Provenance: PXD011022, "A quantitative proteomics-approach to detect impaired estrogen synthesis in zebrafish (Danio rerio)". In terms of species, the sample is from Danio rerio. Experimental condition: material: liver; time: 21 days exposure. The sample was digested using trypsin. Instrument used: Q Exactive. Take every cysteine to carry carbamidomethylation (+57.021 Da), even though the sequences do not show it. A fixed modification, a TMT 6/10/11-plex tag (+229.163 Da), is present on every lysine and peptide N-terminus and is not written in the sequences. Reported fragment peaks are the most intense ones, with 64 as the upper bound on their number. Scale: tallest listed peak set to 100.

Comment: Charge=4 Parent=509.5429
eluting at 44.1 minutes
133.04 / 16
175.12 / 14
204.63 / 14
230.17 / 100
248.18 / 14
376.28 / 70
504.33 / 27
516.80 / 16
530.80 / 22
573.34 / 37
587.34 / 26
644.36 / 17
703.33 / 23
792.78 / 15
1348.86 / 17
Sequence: WDGDKLVCVQK 99%
Modified residues: only the fixed ones | Chemical formula: C83[13C]12H154N19[15N]3O24S | Calculated mass: 2034.1541 Da | Bond coverage: 5 of 10 | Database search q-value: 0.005
Marked peaks: 133.04 C(cam) immonium, 230.17 whole tag, 376.28 y1, 504.33 y2, 530.80 b5++, 587.34 b6++, 703.33 b4